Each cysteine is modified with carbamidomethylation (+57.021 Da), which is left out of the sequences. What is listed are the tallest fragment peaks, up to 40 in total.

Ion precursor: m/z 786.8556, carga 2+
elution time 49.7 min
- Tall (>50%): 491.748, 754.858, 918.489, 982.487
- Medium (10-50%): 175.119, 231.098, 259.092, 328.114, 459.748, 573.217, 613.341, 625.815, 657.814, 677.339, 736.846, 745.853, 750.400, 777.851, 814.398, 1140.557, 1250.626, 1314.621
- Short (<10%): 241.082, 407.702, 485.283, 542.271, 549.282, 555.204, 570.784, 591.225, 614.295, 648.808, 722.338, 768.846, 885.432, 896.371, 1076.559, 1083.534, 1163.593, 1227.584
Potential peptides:
  EESSGTPAHQM(ox)NLR, 99%
Elemental formula: C62H101N21O25S; Calculated monoisotopic mass: 1571.6998 Da; Precursor error: -2.0 ppm; Matched intensity: 90%; Bond coverage: 11 of 13; Residues whose order the peaks leave open: M11-L13
Peaks accounted for: y8 982.487, y8-CH4SO 918.489, precursor-CH4SO^2 754.858, y8^2 491.748, precursor-H2O^2 777.851, y12^2 657.814, y6 814.398, y5 677.339, y8-CH4SO^2 459.748, a2 231.098, y12-CH4SO^2 625.815, b2 259.092, b6-H2O 573.217, y6-CH4SO 750.400, y5-CH4SO 613.341, y10 1140.557, y12 1314.621, b3-H2O 328.114, y1 175.119, y12-CH4SO 1250.626, y11^2 614.295, y9^2 542.271, y7 885.432, y10-CH4SO 1076.559, b2-H2O 241.082, y11-CH4SO 1163.593, y12-H2O^2 648.808, y9 1083.534, y10^2 570.784, y11 1227.584, b6 591.225, y13^2 722.338, y4-CH4SO 485.283, y4 549.282, b9 896.371

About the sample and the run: This one is from Homo sapiens. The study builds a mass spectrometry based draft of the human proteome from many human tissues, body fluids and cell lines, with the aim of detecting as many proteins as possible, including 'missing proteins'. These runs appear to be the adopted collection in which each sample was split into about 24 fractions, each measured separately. Enzyme used for proteolysis: trypsin. Fragmentation used: HCD.